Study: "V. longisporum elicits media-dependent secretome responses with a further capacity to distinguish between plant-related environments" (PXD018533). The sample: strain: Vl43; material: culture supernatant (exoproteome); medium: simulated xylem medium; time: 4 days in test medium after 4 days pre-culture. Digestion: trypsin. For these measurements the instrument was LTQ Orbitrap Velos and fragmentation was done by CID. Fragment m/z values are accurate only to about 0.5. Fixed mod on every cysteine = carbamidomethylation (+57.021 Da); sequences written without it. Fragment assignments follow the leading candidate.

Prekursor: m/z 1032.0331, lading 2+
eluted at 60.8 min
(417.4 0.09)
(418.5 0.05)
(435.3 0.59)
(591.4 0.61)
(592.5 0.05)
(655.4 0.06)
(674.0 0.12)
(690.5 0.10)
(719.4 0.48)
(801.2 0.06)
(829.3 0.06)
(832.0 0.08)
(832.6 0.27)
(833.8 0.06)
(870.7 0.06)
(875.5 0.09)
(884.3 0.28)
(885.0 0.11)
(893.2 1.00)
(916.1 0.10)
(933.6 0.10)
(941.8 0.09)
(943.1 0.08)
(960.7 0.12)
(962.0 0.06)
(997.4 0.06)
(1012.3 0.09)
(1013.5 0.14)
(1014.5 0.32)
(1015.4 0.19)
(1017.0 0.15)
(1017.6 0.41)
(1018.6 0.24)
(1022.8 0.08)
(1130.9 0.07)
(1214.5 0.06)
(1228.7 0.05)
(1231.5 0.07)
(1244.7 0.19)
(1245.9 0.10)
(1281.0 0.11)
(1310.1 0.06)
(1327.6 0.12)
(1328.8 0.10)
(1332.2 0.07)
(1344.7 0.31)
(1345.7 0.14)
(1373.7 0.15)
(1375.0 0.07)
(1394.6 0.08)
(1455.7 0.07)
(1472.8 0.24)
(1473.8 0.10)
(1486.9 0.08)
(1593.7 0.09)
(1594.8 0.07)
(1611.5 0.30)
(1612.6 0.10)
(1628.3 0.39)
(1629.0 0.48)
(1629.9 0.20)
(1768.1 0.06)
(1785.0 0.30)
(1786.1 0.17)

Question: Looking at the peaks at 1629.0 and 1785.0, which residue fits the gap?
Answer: The gap comes to 156.0. The residue that fits is arginine (R), residue mass 156.1.

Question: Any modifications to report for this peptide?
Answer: None.

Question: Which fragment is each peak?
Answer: 435.3 (y3+) | 591.4 (y5+) | 592.5 (y5+ iso1) | 690.5 (b6+) | 719.4 (y6+) | 832.6 (y7+) | 833.8 (y7+ iso1) | 893.2 (b16++) | 933.6 (b8+) | 941.8 (b17++) | 960.7 (y8+) | 1017.6 (y9+) | 1018.6 (y9+ iso1) | 1130.9 (y10+) | 1214.5 (b11-NH3+) | 1231.5 (b11+) | 1244.7 (y11+) | 1245.9 (y11+ iso1) | 1344.7 (b12+) | 1345.7 (b12+ iso1) | 1373.7 (y12+) | 1455.7 (b13-NH3+) | 1472.8 (b13+) | 1473.8 (b13+ iso1) | 1486.9 (y13+) | 1629.0 (b15+) | 1629.9 (b15+ iso1) | 1785.0 (b16+) | 1786.1 (b16+ iso1)

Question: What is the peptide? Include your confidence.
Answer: FSDNLLENLGQLQGVRPY
Confidence: confident, 99%

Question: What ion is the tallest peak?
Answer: The signal at m/z 893.2 is annotated b16++: the first 16 residues (FSDNLLENLGQLQGVR), charge 2+.

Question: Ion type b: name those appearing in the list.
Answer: b6, b8, b11, b12, b13, b15, b16 and b17.

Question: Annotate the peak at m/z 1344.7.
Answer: At m/z 1344.7: b12+, corresponding to the first 12 residues (FSDNLLENLGQL), charge 1+.

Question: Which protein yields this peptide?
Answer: Beta-glucuronidase C-terminal domain-containing protein (BN1708_001542, A0A0G4MYH6), residues 107 to 124; the same sequence is also encoded elsewhere (other genes: 5).